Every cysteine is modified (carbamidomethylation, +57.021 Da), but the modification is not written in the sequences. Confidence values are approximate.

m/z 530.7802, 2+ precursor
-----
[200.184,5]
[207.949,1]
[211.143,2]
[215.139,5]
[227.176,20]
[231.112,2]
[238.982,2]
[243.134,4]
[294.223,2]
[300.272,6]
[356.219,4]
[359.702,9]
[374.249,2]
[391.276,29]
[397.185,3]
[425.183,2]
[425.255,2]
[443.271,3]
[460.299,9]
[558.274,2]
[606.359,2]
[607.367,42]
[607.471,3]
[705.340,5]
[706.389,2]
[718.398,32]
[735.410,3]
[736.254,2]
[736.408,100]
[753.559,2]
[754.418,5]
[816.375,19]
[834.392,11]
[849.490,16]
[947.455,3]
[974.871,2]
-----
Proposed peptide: LIEFS[Phospho]PLR[Label:13C(6)] [very strong, 99%]
PTMs: phosphorylation on S5 and a heavy SILAC label on R8
Chemical formula: C40[13C]6H76N11O15P
Monoisotopic mass: 1059.5461 Da
Precursor error: -0.3 ppm
Explained intensity: 76%
Protein: N-acetylgalactosamine kinase (GALK2, Q01415)
Residues: 204-211
Observed mass: 1059.546 Da
Order not fixed by the main ion series: L7-R8
Fragment matches:
| m/z | ion |
|---|---|
| 294.223 | y2 |
| 391.276 | y3 |
| 558.274 | y4 |
| 705.340 | y5 |
| 834.392 | y6 |
| 947.455 | y7 |
| 227.176 | b2 |
| 356.219 | b3 |
| 374.249 | y3-NH3 |
| 460.299 | y4-H3PO4 |
| 607.367 | y5-H3PO4 |
| 736.408 | y6-H3PO4 |
| 816.375 | y6-H2O |
| 849.490 | y7-H3PO4 |
| 425.255 | y7-H3PO4++ |
| 211.143 | int PL |
| 215.139 | int IE-CO |
| 243.134 | int IE |

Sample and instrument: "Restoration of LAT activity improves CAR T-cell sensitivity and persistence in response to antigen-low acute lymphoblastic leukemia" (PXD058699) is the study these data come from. Sample species: Homo sapiens. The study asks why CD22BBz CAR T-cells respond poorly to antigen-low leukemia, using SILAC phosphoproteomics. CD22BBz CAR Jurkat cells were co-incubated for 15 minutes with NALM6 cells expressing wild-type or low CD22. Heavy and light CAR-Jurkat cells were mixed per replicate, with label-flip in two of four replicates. The sample: strain: Jurkat (CD22BBz CAR clone) co-incubated with NALM6; material: cells; time: 15 min co-incubation; extract: phosphopeptides (TiO2 and Fe-NTA enrichment); fraction: high pH fraction 5. Protease: trypsin. MS2 spectra: HCD, acquired on Q Exactive HF-X.